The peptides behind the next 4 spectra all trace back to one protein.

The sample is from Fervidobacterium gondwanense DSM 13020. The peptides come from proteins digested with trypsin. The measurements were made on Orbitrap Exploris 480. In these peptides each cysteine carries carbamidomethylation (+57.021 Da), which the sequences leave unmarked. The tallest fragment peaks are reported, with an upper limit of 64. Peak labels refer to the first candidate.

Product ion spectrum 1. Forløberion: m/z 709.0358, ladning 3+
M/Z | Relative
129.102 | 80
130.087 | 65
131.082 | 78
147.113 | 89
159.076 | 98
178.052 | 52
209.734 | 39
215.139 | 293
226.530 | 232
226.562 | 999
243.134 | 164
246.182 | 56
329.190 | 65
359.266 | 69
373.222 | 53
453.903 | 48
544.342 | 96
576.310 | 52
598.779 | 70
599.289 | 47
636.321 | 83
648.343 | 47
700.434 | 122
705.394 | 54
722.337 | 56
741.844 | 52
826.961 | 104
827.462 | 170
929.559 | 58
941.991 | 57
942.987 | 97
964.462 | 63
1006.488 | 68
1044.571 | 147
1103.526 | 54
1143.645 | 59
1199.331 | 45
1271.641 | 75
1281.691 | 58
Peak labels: 147.113 y1 +K | 246.182 y2 +V | 359.266 y3 +L | 544.342 y5 +GQ | 700.434 y7 +GV | 929.559 y9 +TQ | 1044.571 y10 +D | 1143.645 y11 +V | 826.961 y15++ | 941.991 y17++ +DD | 1006.488 y18++ +E | 243.134 b2 +LE | 598.779 b10++ | 741.844 b13++ +TQG | 129.102 y1-H2O | 130.087 y1-NH3 | 964.462 b8-H2O | 215.139 a2 | 373.222 PFK internal | 827.462 y15++ 13C
Peptide call: LEDDPFKHVDTQGVGQLVK, probability 0.99

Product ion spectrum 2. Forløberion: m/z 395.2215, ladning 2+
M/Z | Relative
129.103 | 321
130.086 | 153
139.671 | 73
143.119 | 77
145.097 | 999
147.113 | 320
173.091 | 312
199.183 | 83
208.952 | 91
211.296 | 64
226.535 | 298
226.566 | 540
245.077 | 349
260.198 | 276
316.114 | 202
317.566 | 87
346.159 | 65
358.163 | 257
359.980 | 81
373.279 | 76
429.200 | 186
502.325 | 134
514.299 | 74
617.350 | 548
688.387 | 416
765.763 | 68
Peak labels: 147.113 y1 +K | 260.198 y2 +I | 373.279 y3 +L | 502.325 y4 +E | 617.350 y5 +D | 688.387 y6 +A | 173.091 b2 +TA | 129.103 y1-H2O | 130.086 y1-NH3 | 145.097 a2 | 245.077 DE internal | 316.114 ADE internal | 358.163 DEL internal | 429.200 ADEL internal
Peptide call: TADELIK, probability 0.99

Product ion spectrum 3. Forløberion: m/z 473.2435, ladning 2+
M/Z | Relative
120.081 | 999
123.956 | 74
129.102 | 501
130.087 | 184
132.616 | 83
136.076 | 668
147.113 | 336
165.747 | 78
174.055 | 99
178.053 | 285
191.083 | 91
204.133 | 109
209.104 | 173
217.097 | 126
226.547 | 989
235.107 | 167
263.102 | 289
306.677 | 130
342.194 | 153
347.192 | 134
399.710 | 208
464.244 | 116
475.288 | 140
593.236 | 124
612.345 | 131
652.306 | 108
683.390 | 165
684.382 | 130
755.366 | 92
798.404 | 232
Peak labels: 147.113 y1 +K | 347.192 y3 +AE | 475.288 y4 +K | 612.345 y5 +H | 306.677 y5++ | 683.390 y6 +A | 342.194 y6++ | 798.404 y7 +D | 399.710 y7++ | 263.102 b2 +FD | 129.102 y1-H2O | 130.087 y1-NH3 | 235.107 a2 | 464.244 precursor-H2O++ | 209.104 AH internal | 120.081 imm(F)
Peptide call: FDAHKAEK, probability 0.99

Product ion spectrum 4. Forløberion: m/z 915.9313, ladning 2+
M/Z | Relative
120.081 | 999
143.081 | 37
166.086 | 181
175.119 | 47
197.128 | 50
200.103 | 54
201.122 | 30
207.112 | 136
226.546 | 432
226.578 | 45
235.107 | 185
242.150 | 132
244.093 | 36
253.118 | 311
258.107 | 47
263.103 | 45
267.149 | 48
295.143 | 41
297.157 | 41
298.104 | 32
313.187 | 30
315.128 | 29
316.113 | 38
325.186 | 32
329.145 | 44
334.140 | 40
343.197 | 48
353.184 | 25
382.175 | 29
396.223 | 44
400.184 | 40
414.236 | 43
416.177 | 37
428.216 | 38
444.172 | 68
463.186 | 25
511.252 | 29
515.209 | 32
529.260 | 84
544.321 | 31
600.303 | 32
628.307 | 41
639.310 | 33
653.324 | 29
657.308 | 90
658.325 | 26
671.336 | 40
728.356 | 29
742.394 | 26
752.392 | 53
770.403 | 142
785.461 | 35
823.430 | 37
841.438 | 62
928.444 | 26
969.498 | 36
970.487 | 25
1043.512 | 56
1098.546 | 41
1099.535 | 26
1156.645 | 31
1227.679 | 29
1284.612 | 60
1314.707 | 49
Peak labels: 166.086 y1 +F | 253.118 y2 +S | 400.184 y3 +F | 143.081 b2 +AA | 242.150 b3 +V | 343.197 b4 +T | 414.236 b5 +A | 529.260 b6 +D | 770.403 b8 +QI | 841.438 b9 +A | 969.498 b10 +Q | 1098.546 b11 +E | 1284.612 b13 +AD | 235.107 y2-H2O | 382.175 y3-H2O | 325.186 b4-H2O | 396.223 b5-H2O | 511.252 b6-H2O | 639.310 b7-H2O | 752.392 b8-H2O | 823.430 b9-H2O | 200.103 AQ internal | 201.122 VT internal | 244.093 DQ internal | 258.107 QE internal | 263.103 DF internal | 267.149 FF-CO internal | 295.143 FF internal | 298.104 EAD-H2O internal | 313.187 QIA internal | 315.128 ADQ internal | 316.113 EAD internal | 329.145 AQE internal | 334.140 ADF internal | 416.177 TADQ internal | 428.216 ADQI internal | 444.172 QEAD internal | 120.081 imm(F)
Peptide call: AAVTADQIAQEADFFSF, probability 0.99

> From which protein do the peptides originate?
Pyruvate, phosphate dikinase (SAMN02745226_00613, A0A1M7S7Q3).

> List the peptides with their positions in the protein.
FDAHKAEK (414-421), TADELIK (730-736), AAVTADQIAQEADFFSF (755-771), LEDDPFKHVDTQGVGQLVK (801-819).

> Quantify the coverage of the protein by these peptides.
6% (51 of 881 residues).